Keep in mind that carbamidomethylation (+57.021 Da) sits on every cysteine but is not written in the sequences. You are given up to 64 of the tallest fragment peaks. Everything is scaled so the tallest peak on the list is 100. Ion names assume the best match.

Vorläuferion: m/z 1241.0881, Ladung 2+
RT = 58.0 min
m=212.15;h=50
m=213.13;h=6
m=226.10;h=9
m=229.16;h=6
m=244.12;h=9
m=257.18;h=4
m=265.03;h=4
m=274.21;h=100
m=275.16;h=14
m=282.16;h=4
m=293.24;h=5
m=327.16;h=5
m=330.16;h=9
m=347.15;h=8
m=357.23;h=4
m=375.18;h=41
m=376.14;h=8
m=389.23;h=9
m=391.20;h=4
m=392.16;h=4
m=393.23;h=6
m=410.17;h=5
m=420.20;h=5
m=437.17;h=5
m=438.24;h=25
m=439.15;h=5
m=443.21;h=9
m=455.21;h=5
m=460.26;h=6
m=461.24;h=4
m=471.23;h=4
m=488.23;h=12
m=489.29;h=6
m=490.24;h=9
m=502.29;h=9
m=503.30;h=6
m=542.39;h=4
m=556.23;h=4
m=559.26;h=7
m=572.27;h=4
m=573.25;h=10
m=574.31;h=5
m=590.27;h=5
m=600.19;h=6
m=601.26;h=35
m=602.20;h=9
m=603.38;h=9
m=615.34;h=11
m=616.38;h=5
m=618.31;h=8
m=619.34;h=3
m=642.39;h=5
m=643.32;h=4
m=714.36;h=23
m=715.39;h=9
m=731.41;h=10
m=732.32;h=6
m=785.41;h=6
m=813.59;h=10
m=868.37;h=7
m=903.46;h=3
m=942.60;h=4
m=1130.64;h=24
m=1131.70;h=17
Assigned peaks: {"226.10": "b2-H2O", "244.12": "b2", "257.18": "y2-NH3", "274.21": "y2", "389.23": "y3", "437.17": "b4-H2O", "438.24": "b4-NH3", "439.15": "b4-NH3+i", "455.21": "b4", "502.29": "y4", "590.27": "a5", "600.19": "b5-H2O", "601.26": "b5-NH3", "602.20": "b5-NH3+i", "615.34": "y5", "616.38": "y5+i", "618.31": "b5", "619.34": "b5+i", "714.36": "b6-NH3", "715.39": "b6-NH3+i", "731.41": "b6", "785.41": "b7-NH3", "813.59": "y7", "903.46": "b8", "942.60": "y8", "1130.64": "y10", "1131.70": "y10+i"}
Ranking: {"QDPNYLATMAMDGMEVVILDVR": "fairly confident"}
Modified residues: none; Monoisotopic mass: 2480.1750 Da; Error: -5.4 ppm; Explained intensity: 54%; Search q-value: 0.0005; From protein: DDB1- and CUL4-associated factor 7 (DCAF7, P61962); Protein positions: 232-253; Species: Homo sapiens; Measured neutral mass: 2480.162 Da; Order taken from the database: Q1-D2, P3-N4, A7-T8, M9-D12, G13-M14, V21-R22

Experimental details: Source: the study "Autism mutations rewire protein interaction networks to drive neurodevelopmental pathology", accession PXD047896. Sample: Homo sapiens. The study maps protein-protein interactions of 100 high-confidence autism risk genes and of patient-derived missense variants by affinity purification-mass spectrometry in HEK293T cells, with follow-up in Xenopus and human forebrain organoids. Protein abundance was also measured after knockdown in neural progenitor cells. Proteins were cut into peptides with trypsin. Fragmentation | HCD. MS2 resolution: low (0.5 m/z tolerance).